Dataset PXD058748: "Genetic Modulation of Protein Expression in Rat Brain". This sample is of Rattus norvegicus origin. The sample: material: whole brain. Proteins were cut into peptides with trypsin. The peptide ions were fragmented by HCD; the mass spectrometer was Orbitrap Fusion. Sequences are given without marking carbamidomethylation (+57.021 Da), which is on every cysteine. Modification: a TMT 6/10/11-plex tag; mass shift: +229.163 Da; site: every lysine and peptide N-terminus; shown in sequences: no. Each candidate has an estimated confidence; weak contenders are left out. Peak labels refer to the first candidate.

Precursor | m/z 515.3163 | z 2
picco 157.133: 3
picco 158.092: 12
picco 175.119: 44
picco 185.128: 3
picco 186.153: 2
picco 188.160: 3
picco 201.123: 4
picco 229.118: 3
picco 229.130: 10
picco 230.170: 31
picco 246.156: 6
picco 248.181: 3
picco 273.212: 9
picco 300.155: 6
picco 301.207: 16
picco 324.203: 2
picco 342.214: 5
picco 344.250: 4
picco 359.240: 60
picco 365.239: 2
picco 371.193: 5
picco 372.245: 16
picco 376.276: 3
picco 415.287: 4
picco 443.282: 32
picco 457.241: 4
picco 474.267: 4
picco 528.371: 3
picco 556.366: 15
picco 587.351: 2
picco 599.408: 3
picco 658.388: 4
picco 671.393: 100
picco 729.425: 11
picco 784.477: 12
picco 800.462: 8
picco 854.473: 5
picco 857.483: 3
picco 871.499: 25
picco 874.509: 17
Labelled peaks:
b5: 671.393
y3: 359.240
y1: 175.119
b3: 443.282
tag ion: 230.170
b2: 372.245
b1: 301.207
b4: 556.366
b6: 784.477
y1-NH3: 158.092
y7: 729.425
y2-NH3: 229.130
a1: 273.212
internal-ALD: 300.155
y2: 246.156
internal-AALD: 371.193
y3-NH3: 342.214
a3: 415.287
a2: 344.250
y6: 658.388
y4: 474.267
internal-LD-CO: 201.123
y4-NH3: 457.241
internal-AL-CO: 157.133
internal-LD: 229.118
internal-AL: 185.128
a4: 528.371
y5: 587.351
Interpretation: AAALDLAR (prob. 99%)
Formula: C42[13C]4H81N12[15N]O13 | Monoisotopic mass: 1028.6181 Da | Precursor error: -0.1 ppm | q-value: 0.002 | Observed mass: 1028.618 Da | Order not fixed by the main ion series: none